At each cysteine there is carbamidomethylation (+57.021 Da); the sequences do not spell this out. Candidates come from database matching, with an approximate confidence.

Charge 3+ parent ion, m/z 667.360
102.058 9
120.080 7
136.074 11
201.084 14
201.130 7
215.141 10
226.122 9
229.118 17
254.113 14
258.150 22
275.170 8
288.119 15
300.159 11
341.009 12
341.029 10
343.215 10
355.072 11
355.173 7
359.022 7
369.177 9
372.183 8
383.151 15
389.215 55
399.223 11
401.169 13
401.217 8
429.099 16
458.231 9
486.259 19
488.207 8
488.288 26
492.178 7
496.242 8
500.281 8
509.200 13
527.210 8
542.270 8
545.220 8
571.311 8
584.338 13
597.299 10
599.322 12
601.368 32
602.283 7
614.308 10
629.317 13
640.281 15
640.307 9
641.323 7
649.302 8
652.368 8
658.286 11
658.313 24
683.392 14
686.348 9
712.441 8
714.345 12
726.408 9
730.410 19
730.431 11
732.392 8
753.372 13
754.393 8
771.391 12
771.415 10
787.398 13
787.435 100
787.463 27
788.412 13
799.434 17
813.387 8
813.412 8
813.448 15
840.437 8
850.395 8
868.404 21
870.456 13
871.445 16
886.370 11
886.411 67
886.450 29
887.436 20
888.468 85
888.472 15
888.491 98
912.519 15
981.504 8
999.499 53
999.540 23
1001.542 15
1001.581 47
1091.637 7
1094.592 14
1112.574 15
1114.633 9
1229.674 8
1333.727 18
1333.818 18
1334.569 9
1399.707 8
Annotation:
275.170	y(2)
389.215	y(3)
488.288	y(4)
601.368	y(5)
730.410	y(6)
787.435	y(7)
888.472	y(8)
1001.581	y(9)
1114.633	y(10)
1229.674	y(11)
201.084	b(2)
401.169	b(4)
488.207	b(5)
545.220	b(6)
658.313	b(7)
771.391	b(8)
886.411	b(9)
999.499	b(10)
1112.574	b(11)
1399.707	b(14)
372.183	y(3)-NH3
584.338	y(5)-NH3
870.456	y(8)-H2O
871.445	y(8)-NH3
254.113	b(3)-H2O
383.151	b(4)-H2O
527.210	b(6)-H2O
753.372	b(8)-H2O
868.404	b(9)-H2O
981.504	b(10)-H2O
1094.592	b(11)-H2O
215.141	internal-IT
229.118	internal-LD
288.119	internal-AES
399.223	internal-GLLD
Proposed sequence: EAAESGLLDIITGEIVNQK
Posterior probability: 0.99
Other contenders: none in contention
Mods: none | Formula: C86H146N22O32 | Theoretical neutral mass: 1999.0474 Da | Intensity explained: 45% | Cleavages seen: 15 of 18 | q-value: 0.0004 | Observed mass: 1999.058 Da

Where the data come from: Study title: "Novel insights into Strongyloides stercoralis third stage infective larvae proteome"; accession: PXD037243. Origin (species): Strongyloides stercoralis. Sample details: material: infective third-stage larvae (iL3); time: 3 days agar plate culture; extract: RapiGest SF in TEAB lysate, tryptic digest. The proteins underwent trypsin digestion. The mass spectrometer used for acquisition was TripleTOF 5600.